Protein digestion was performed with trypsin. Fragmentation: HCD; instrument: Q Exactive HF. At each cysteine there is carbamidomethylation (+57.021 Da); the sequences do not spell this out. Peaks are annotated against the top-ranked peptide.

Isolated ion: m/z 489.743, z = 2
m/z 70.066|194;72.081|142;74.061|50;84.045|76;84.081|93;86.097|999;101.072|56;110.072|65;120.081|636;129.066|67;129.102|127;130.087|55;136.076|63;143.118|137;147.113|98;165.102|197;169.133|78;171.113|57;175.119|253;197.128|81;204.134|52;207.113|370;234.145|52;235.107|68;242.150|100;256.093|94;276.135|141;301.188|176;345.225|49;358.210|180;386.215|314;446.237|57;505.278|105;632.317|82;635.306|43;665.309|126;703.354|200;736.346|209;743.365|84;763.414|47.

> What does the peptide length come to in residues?
8 amino acid residues.

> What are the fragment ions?
y1 175.119, y4 446.237, y5 632.317, y6 703.354, b2 276.135, Imm-E-H2O 84.045, Imm-Q 101.072, Imm-F 120.081

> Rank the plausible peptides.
{"FQAWAAER": "99%"}